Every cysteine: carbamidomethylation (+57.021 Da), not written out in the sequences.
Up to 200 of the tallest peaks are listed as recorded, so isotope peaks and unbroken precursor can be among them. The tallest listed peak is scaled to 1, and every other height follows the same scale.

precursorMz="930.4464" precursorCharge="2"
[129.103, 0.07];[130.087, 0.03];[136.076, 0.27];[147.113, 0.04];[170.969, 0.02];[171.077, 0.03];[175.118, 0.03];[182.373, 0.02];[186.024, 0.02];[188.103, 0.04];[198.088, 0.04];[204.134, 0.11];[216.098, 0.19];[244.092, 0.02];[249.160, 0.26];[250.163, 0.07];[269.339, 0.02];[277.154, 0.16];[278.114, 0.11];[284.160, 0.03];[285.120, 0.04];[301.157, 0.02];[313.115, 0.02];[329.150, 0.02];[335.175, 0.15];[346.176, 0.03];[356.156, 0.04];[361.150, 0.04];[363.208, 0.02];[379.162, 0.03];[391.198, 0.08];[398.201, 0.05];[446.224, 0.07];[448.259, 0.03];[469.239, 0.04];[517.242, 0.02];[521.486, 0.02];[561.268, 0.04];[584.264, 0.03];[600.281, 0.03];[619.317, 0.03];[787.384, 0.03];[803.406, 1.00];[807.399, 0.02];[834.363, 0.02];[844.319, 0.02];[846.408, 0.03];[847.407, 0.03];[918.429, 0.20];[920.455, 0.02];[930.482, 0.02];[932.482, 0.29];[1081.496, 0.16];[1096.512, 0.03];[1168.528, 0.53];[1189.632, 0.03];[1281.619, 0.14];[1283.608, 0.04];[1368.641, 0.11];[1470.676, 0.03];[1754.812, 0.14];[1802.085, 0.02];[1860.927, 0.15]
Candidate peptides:
- LYNTSLSYDPSGNLMGK | 99%
Chemical formula: C81H126N20O28S | Calculated monoisotopic mass: 1858.8771 Da | Precursor error: +0.6 ppm | Share of listed intensity explained: 73% | Bonds covered: 13 of 16 | Precursor neutral mass: 1858.878 Da
Explained peaks: 147.11 is y1, 204.13 is y2, 335.18 is y3, 448.26 is y4, 619.32 is y6, 803.41 is y8, 918.43 is y9, 1081.50 is y10, 1168.53 is y11, 1281.62 is y12, 1368.64 is y13, 277.15 is b2, 391.20 is b3, 129.10 is y1-H2O, 130.09 is y1-NH3, 561.27 is b5-H2O, 249.16 is a2, 188.10 is int(NT-CO), 198.09 is int(NT-H2O), 216.10 is int(NT), 278.11 is int(YN), 356.16 is int(PSGN), 361.15 is int(YNT-H2O), 379.16 is int(YNT), 469.24 is int(PSGNL), 600.28 is int(PSGNLM), 136.08 is imm(Y), 250.16 is a2 isotope

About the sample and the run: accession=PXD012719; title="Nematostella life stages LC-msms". Sample species: Nematostella vectensis. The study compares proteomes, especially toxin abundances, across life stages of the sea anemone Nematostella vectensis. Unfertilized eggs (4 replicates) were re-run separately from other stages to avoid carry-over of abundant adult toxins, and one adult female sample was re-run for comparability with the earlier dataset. The peptides result from digestion with trypsin. These spectra were measured on Q Exactive. Fragment m/z values are singly charged equivalents where a charge could be assigned, and as recorded otherwise.